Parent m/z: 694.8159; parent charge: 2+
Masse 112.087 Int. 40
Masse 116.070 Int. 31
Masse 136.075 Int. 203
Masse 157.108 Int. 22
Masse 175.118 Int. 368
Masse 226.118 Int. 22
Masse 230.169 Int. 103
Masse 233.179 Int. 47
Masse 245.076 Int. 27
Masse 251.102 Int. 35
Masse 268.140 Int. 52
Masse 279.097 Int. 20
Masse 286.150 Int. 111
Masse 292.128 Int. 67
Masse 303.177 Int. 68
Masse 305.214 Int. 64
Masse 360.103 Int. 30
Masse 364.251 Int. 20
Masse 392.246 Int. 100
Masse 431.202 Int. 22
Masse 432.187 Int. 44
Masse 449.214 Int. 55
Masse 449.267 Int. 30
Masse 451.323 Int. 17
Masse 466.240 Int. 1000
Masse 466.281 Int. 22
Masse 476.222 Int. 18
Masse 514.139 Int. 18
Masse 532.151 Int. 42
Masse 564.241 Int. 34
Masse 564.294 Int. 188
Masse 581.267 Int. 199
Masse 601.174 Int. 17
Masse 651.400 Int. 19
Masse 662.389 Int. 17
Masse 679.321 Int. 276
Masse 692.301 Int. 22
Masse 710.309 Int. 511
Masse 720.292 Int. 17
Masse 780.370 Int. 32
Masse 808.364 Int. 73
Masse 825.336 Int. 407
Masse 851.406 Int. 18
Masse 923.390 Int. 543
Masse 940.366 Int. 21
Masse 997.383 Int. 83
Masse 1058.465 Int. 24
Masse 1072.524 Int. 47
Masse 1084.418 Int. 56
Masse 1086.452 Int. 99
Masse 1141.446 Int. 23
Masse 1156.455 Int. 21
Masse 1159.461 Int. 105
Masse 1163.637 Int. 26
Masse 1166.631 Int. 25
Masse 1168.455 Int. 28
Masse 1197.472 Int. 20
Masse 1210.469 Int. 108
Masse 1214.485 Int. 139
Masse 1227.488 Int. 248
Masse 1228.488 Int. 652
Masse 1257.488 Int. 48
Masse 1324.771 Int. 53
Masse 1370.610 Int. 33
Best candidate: (tmtpro)-SGDDEDYQR (confidence 99%)
Formula: C50[13C]7H86N14[15N]2O24 | Mass error: -0.3 ppm | Cleavages seen: 8 of 8 | Taxon: Mus musculus | Measured neutral mass: 1387.617 Da | Specificity: one end was not made by the enzyme
What each peak is: 112.087 imm R-NH3, 136.075 imm Y, 157.108 y1-H2O, 175.118 y1, 245.076 internal DE, 251.102 internal DY-CO, 279.097 internal DY, 286.150 y2-NH3, 292.128 internal YQ, 303.177 y2, 305.214 tag ion, 360.103 internal DDE, 364.251 a1, 392.246 b1, 449.214 y3-NH3, 449.267 b2, 466.240 y3, 564.241 y4-NH3, 564.294 b3, 581.267 y4, 679.321 b4, 692.301 y5-H2O, 710.309 y5, 780.370 a5, 808.364 b5, 825.336 y6, 923.390 b6, 940.366 y7, 997.383 y8, 1086.452 b7

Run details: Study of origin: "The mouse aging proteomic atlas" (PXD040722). Taxon: Mus musculus. Sample conditions: strain: C57BL/6J; genotype: wild type; mixed in run: ages 6, 15, 24 and 30 months. Cleaved with trypsin. Spectrometer: Orbitrap Fusion Lumos.